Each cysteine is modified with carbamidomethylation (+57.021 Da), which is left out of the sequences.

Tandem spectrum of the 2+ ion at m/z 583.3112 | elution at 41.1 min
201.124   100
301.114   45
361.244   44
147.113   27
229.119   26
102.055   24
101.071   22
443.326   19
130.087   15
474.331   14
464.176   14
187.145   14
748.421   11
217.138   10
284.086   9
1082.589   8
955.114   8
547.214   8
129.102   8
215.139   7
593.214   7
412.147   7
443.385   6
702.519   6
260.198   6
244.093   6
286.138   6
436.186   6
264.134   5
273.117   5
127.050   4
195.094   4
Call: VEGDQYITIK, 0.99
Chemical formula: C52H84N12O18
Bond coverage: 6 of 9
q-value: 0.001
Source protein: Bacterial repeat domain-containing protein (HMPREF9195_01529, A0AA87TEI9)
Residues: 54-63
Measured neutral mass: 1164.608 Da
Order taken from the database: V1-E2, D4-Y6
Matched peaks:
201.124   100 a2
301.114   45 internal-GDQ
361.244   44 y3
147.113   27 y1
229.119   26 b2
102.055   24 E immonium
101.071   22 Q immonium
443.326   19 ?
130.087   15 y1-NH3
474.331   14 y4
464.176   14 internal-GDQY
187.145   14 internal-IT-CO
748.421   11 y6-NH3
217.138   10 ?
284.086   9 ?
1082.589   8 ?
955.114   8 ?
547.214   8 ?
129.102   8 y1-H2O
215.139   7 internal-IT
593.214   7 ?
412.147   7 ?
443.385   6 ?
702.519   6 ?
260.198   6 y2
244.093   6 internal-DQ
286.138   6 b3
436.186   6 ?
264.134   5 ?
273.117   5 ?
127.050   4 ?
195.094   4 ?

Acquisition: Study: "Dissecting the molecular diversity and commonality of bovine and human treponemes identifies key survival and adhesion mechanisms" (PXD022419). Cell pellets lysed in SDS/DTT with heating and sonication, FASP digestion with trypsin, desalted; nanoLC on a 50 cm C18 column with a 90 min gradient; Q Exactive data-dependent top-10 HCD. Recorded for this sample: material: cell pellet. The protease used was trypsin. The spectra were recorded on Q Exactive.